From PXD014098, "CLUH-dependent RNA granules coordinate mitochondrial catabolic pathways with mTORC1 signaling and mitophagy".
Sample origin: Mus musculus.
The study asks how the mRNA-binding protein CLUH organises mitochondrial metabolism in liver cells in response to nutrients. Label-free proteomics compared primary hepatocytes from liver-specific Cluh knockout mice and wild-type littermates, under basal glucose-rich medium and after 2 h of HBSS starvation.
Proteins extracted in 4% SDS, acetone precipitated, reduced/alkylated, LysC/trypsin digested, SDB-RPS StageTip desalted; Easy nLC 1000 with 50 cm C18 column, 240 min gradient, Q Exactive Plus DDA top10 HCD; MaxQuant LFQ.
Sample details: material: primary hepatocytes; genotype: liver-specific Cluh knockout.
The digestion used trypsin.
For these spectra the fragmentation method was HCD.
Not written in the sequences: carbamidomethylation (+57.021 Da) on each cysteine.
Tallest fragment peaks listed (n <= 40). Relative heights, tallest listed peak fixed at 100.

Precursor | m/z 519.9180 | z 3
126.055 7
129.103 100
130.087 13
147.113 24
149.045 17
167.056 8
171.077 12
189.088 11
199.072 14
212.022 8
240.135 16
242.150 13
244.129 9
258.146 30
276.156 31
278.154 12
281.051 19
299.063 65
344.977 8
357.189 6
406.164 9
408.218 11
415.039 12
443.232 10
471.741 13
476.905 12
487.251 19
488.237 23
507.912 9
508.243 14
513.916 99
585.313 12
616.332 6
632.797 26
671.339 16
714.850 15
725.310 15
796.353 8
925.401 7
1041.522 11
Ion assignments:
129.103	y1-H2O
130.087	y1-NH3
147.113	y1
189.088	a2
199.072	b2-H2O
244.129	internal DK
258.146	y2-H2O
276.156	y2
408.218	y7^2
476.905	y13^3
488.237	y4
513.916	precursor-H2O^3
585.313	y10^2
616.332	y5
632.797	b12-H2O^2
671.339	y12^2
714.850	y13^2
725.310	b7-H2O
796.353	b8-H2O
925.401	b9-NH3
1041.522	y9
Candidate peptides:
* ESGDKPEAQKPN[Deamidated]EK	high, 90%
* ESGDKPEAQ[Deamidated]KPNEK	very low, 5%
Modified residues: deamidation on N12 | Molecular formula: C64H104N18O27 | Mass error: +0.2 ppm | Bonds covered: 9 of 13 | Observed mass: 1556.732 Da | Residues the ladder does not order: G3-D4, P6-E7, A8-Q9, P11-N12